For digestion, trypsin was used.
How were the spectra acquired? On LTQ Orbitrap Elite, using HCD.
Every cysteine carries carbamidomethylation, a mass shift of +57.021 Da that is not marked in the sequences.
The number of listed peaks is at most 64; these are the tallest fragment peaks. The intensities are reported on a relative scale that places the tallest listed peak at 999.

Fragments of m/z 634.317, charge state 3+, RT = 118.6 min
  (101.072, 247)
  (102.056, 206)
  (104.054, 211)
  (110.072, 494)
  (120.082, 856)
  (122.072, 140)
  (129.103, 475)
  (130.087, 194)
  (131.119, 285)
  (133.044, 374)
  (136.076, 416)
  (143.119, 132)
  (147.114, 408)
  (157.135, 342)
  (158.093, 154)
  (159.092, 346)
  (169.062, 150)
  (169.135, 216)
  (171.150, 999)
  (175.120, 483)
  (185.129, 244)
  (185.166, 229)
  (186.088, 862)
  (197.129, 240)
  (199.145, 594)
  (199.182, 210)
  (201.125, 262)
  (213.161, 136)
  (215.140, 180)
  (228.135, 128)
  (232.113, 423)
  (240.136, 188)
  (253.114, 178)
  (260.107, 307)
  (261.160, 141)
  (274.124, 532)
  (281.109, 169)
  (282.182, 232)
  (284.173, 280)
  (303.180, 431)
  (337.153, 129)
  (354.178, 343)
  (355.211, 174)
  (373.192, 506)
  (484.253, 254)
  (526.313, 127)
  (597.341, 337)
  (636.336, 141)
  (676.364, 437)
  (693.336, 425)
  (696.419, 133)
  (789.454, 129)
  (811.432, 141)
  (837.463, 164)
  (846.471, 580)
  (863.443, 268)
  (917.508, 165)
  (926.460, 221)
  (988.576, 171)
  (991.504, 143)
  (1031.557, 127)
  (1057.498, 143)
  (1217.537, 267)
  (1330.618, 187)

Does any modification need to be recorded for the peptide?
Nope.

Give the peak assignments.
147.114 (y1 +K) | 284.173 (y2 +H) | 355.211 (y3 +A) | 484.253 (y4 +E) | 597.341 (y5 +I) | 811.432 (y7 +DV) | 926.460 (y8 +D) | 1057.498 (y9 +M) | 1217.537 (y10 +C) | 1330.618 (y11 +L) | 199.145 (b2 +VV) | 129.103 (y1-H2O) | 130.087 (y1-NH3) | 171.150 (a2) | 373.192 (int. VLC) | 102.056 (imm E) | 104.054 (imm M) | 110.072 (imm H) | 133.044 (imm C(cam))

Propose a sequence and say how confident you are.
VVLCVLCMDDVIEAHK
Confidence: 0.99

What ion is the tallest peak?
The m/z 171.150 peak is a2, meaning the first 2 residues (VV), charge 1+, minus CO.

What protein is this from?
Uncharacterized protein (CAALFM_CR01350CA, Q5A9E7), residues 205 to 220.

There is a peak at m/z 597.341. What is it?
The signal at m/z 597.341 is annotated y5: the last 5 residues (IEAHK), charge 1+.

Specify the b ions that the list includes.
b2.